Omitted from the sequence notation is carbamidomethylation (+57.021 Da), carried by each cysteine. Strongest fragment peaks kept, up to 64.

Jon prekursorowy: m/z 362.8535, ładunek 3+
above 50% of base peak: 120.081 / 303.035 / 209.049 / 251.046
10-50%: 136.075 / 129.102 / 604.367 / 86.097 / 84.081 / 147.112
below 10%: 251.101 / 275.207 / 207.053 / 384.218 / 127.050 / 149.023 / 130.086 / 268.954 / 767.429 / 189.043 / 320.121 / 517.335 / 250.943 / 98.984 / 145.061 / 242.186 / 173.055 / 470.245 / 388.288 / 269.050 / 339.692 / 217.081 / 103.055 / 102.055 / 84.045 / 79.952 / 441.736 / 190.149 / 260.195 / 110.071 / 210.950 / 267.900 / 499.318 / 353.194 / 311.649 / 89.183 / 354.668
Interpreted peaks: 147.112 (y1+); 275.207 (y2+); 388.288 (y3+); 517.335 (y4+); 604.367 (y5+); 767.429 (y6+); 384.218 (y6++); 441.736 (y7++); 470.245 (y8++); 320.121 (b3+); 129.102 (y1-H2O+); 130.086 (y1-NH3+); 499.318 (y4-H2O+); 145.061 (internal GD-CO); 173.055 (internal GD); 217.081 (internal SE); 242.186 (internal IK); 251.101 (internal YS); 84.045 (immonium E-H2O); 84.081 (immonium K-NH3); 86.097 (immonium L/I); 102.055 (immonium E); 120.081 (immonium F); 136.075 (immonium Y)
Candidate: FGDYSEIKK
Match confidence: 0.99
Modified residues: none
Chemical formula: C50H75N11O16
Calculated mass: 1085.5393 Da
Precursor error: -0.6 ppm
Cleavages seen: 8 of 8
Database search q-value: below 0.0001
Protein match: Thiol-disulfide oxidoreductase (BATR1942_14700, A0ABM5M0U6)

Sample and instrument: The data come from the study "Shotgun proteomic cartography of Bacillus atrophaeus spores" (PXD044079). Sample organism: Bacillus atrophaeus ATCC 9372. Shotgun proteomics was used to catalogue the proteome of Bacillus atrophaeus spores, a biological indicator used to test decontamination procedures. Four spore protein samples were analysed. The sample: strain: ATCC 9372; material: spores; extract: SDS-PAGE single band, trypsin digest. The peptides result from digestion with trypsin. MS/MS acquired on Q Exactive HF.